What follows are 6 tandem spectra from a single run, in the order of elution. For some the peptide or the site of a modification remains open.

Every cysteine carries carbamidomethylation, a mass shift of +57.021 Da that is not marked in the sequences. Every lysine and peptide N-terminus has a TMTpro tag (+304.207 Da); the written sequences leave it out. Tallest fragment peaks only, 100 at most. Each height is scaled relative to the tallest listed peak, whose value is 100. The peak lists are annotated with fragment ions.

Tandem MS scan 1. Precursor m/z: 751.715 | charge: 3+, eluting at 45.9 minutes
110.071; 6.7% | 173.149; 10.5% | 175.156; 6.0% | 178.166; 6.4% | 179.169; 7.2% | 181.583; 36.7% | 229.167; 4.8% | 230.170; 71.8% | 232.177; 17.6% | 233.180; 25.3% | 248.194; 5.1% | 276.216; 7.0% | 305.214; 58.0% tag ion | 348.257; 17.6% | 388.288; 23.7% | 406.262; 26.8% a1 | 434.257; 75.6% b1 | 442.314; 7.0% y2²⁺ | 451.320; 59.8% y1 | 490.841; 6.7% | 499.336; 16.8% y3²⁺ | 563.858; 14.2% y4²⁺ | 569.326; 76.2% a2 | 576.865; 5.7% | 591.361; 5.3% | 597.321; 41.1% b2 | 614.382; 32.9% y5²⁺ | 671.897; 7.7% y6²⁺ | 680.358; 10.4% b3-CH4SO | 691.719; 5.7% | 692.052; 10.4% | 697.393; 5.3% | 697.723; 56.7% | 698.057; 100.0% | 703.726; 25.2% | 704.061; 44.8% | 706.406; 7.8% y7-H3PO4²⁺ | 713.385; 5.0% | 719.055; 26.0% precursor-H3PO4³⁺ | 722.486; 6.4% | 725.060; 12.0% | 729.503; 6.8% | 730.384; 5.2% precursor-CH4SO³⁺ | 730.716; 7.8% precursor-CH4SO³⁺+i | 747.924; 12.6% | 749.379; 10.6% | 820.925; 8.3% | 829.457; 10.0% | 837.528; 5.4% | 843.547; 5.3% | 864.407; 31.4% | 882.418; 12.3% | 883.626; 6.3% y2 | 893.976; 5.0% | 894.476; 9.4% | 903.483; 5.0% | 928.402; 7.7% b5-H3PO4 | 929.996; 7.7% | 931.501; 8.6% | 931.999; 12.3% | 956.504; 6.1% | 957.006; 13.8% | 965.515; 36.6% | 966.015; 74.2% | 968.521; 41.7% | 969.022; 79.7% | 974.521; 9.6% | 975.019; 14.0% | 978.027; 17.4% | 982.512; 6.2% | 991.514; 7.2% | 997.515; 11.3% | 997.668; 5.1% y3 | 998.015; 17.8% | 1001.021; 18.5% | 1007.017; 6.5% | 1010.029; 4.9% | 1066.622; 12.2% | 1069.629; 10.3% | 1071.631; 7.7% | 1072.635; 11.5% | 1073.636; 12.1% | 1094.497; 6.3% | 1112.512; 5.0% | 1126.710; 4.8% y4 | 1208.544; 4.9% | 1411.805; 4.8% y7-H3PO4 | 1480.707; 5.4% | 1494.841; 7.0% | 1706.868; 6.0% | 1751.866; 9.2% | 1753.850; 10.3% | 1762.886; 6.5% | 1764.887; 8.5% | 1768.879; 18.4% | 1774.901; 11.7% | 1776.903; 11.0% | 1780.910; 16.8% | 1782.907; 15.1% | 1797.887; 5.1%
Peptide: EYM[Oxidation]S[Phospho]DTENKK
Reliability: confident, 99%
Mods: oxidation on M3 and phosphorylation on S4 | Measured neutral mass: 2252.123 Da

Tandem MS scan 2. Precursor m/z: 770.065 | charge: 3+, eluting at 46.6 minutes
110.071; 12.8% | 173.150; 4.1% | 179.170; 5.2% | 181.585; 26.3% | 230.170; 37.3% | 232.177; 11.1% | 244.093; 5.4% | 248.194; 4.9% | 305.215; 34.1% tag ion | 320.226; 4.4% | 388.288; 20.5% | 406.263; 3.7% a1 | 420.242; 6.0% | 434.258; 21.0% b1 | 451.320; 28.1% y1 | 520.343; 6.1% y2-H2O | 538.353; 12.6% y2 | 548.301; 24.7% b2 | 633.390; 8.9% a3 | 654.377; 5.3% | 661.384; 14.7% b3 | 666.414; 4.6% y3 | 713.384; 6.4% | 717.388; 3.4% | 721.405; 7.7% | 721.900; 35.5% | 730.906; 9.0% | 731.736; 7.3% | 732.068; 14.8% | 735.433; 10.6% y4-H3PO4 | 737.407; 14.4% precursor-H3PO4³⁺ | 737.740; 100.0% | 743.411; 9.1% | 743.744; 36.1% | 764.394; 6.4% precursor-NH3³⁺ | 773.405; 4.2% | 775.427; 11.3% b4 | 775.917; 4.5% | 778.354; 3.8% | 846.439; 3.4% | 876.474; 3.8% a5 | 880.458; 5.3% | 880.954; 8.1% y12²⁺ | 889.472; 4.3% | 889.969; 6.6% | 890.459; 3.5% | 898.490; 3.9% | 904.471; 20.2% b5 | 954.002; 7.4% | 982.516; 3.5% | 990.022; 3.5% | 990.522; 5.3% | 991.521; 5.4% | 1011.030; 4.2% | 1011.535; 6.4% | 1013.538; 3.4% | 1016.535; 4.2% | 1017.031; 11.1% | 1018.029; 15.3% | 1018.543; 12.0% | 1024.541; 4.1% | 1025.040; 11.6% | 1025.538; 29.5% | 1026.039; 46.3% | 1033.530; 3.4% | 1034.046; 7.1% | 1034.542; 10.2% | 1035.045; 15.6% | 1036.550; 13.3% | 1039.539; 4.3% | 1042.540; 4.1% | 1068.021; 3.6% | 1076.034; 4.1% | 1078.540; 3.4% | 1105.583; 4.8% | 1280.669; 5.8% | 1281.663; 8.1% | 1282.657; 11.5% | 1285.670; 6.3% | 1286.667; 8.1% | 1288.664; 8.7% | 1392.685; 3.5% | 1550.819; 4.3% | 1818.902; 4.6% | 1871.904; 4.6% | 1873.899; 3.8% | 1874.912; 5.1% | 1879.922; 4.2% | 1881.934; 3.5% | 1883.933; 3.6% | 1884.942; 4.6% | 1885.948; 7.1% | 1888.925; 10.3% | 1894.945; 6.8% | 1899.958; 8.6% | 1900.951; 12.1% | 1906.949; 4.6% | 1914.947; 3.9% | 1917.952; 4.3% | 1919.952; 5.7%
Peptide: ENINEISTNRS[Phospho]QSK
Reliability: likely, 75%
Also possible: ENINEIS[Phospho]TNRSQSK (unlikely, 15%); ENINEIST[Phospho]NRSQSK (unlikely, 5%)
The site of the modification is ambiguous.
Measured neutral mass: 2307.173 Da

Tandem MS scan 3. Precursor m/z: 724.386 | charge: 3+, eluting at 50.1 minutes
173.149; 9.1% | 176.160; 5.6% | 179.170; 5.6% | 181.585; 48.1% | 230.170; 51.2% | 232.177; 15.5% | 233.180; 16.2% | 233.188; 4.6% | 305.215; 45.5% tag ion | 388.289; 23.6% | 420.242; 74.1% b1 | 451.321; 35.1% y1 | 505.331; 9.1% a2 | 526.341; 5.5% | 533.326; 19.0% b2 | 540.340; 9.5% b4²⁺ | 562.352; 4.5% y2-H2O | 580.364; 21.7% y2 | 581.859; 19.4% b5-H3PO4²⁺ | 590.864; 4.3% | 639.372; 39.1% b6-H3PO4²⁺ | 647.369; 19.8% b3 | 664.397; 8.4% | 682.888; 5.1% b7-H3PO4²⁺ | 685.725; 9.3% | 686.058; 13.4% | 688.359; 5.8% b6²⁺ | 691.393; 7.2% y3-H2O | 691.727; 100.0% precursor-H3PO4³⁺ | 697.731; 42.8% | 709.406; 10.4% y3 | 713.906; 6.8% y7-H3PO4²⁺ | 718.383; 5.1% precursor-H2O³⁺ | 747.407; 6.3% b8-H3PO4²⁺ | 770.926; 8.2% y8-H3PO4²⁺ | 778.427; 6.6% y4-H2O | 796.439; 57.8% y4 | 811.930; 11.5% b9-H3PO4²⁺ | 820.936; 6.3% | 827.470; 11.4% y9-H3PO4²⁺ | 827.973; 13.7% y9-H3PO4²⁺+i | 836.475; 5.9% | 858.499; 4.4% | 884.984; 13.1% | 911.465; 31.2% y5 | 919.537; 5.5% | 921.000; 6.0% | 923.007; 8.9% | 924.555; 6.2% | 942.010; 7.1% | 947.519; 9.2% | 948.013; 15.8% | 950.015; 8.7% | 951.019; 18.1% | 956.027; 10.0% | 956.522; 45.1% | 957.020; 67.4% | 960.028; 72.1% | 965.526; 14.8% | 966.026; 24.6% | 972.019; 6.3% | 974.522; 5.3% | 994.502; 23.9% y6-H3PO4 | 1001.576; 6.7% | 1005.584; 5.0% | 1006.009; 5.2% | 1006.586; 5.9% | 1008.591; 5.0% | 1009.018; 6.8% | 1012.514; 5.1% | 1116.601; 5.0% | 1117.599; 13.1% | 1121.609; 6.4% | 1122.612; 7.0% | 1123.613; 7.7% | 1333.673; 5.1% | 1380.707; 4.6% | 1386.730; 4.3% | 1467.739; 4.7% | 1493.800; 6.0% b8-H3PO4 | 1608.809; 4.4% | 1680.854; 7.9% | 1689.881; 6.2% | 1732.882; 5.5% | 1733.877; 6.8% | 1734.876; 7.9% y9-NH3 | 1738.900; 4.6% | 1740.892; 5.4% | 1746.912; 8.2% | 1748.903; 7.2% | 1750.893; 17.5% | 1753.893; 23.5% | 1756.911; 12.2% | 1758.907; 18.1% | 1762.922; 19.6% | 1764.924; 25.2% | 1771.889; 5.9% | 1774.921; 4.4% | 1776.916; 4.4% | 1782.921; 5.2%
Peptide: DINKT[Phospho]DSEEK
Reliability: confident, 99%
Mods: phosphorylation on T5 | Measured neutral mass: 2170.136 Da

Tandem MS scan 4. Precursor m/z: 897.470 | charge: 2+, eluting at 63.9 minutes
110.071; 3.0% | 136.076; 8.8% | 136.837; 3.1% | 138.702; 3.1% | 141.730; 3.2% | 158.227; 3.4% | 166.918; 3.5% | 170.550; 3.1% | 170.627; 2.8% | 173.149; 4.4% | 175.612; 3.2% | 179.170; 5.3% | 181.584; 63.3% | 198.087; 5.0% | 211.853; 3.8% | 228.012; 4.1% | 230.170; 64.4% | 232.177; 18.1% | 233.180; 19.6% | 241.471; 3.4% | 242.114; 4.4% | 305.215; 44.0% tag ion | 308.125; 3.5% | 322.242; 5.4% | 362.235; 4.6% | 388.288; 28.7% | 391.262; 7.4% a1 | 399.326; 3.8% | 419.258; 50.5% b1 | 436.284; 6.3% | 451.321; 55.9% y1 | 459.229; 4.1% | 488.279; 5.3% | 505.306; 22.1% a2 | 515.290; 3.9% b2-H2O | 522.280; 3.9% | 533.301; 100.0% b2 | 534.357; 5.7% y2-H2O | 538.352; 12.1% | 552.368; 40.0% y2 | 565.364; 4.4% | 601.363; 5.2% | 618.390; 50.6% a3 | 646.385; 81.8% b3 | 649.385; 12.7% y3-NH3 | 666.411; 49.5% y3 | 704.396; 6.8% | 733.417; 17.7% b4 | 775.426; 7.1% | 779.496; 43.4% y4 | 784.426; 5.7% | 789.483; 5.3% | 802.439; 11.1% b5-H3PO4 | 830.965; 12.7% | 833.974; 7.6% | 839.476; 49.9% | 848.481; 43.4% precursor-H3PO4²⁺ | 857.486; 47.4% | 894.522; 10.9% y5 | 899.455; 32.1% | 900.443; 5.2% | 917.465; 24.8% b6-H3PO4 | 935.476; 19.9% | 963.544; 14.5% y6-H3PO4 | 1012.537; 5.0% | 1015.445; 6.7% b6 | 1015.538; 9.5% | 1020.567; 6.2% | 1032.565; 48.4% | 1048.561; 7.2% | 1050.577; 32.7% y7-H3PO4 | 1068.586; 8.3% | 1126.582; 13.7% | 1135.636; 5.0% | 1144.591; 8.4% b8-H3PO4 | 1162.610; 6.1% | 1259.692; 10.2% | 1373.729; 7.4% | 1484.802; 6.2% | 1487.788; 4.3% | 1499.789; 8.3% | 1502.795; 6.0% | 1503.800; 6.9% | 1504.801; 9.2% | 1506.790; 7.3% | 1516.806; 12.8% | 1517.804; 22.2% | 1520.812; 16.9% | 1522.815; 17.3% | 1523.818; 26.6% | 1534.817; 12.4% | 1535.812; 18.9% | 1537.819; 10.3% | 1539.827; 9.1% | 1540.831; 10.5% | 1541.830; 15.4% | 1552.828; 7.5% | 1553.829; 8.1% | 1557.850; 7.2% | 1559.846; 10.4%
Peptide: NNISS[Phospho]DINTK
Reliability: confident, 99%
Mods: phosphorylation on S5 | Measured neutral mass: 1792.925 Da

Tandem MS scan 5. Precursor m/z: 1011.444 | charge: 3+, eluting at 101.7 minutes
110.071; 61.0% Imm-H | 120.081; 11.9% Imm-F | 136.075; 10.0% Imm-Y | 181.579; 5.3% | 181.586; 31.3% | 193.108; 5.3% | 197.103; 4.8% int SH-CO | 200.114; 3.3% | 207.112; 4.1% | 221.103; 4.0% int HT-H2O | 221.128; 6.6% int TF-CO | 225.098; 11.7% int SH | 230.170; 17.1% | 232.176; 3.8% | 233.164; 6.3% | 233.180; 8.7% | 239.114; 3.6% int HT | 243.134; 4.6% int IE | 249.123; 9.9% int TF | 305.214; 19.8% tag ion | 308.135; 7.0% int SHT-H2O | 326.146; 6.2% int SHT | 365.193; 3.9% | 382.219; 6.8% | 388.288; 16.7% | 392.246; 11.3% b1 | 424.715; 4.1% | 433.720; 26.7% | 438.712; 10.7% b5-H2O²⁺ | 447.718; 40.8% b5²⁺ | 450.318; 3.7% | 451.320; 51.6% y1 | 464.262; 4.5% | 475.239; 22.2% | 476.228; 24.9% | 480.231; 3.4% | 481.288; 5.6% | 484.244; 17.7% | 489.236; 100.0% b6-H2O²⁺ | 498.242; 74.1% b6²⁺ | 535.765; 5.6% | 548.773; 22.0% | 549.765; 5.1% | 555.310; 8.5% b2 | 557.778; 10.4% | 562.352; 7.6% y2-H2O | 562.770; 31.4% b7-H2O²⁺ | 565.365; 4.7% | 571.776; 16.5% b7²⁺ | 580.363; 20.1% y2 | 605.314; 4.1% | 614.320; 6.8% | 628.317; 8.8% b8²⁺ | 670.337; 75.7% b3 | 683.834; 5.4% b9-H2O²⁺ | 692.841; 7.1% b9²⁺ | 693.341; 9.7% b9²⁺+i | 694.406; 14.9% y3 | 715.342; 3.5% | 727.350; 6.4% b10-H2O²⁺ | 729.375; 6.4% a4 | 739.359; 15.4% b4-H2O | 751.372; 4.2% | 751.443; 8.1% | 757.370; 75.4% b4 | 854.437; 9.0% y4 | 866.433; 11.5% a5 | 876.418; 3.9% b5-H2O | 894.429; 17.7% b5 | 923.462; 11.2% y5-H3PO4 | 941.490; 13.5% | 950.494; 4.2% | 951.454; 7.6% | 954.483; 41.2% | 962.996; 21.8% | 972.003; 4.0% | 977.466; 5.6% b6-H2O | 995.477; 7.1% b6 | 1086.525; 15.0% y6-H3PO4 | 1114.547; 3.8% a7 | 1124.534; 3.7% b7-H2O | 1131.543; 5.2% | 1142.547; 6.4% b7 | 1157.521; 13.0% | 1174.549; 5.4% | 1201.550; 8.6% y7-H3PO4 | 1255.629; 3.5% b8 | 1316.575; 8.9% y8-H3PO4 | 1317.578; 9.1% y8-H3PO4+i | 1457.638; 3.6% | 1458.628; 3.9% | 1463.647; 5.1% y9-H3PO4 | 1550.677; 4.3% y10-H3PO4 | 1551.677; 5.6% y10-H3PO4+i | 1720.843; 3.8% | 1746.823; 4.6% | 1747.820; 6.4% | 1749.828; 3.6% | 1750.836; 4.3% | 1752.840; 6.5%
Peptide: SYDSHTFIESFDDYS[Phospho]CNEK
Reliability: confident, 99%
Mods: phosphorylation on S15 | Measured neutral mass: 3031.310 Da

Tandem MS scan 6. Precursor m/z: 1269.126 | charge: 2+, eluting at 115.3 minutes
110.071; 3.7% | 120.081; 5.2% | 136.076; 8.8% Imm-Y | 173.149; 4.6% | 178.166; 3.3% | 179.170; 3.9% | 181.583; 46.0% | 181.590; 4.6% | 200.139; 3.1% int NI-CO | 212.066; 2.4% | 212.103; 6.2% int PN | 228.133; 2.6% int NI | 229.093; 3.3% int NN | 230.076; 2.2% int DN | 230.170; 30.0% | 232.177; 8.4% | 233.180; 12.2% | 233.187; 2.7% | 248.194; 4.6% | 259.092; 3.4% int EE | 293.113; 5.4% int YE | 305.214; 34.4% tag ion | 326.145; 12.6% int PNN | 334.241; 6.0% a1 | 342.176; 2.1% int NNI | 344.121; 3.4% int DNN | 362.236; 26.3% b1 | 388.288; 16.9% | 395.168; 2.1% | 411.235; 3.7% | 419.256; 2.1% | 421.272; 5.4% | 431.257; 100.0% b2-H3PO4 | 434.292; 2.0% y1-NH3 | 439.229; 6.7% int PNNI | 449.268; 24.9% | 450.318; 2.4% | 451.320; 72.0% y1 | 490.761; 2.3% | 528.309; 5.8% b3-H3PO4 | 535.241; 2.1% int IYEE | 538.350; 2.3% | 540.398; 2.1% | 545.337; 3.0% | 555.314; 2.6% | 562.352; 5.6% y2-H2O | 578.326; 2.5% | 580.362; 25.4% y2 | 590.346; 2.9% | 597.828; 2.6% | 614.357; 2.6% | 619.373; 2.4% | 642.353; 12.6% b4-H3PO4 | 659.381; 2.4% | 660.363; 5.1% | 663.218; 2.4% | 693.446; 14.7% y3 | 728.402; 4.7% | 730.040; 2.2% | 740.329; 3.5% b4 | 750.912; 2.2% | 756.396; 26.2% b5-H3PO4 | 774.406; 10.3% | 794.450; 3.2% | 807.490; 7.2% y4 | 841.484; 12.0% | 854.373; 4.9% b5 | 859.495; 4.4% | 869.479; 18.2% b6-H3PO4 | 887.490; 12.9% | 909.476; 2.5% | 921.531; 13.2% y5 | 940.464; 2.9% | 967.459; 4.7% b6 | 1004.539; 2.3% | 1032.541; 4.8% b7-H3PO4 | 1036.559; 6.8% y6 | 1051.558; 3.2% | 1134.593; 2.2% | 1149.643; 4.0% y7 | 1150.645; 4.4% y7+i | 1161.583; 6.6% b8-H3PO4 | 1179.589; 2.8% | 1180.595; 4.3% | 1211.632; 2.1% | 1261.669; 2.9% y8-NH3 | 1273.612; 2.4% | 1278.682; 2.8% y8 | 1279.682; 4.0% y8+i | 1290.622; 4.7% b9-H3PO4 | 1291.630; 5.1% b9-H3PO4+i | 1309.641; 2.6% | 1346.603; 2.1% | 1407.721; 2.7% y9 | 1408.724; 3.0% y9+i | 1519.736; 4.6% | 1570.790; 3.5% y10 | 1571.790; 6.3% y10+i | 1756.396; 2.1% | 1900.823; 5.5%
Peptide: GS[Phospho]PNNIYEELDNNLEK
Reliability: confident, 99%
Mods: phosphorylation on S2 | Measured neutral mass: 2536.237 Da

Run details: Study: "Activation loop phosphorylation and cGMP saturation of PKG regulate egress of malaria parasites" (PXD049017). Sample: Plasmodium falciparum 3D7. The sample: strain: 3D7; material: schizonts; treatment: compound 2 for 2 h then washout for 15 min; extract: phosphopeptides (SMOAC TiO2 and Fe-NTA), high pH reversed-phase fraction; tmt mix: PKG-GFP control, pkg T695A and pkg T695E lines (rapamycin treated), 3 biological x 2 technical replicates; fraction: 4. The proteins were cleaved with trypsin. Mass spectrometer: Orbitrap Eclipse. Fragmentation method: HCD.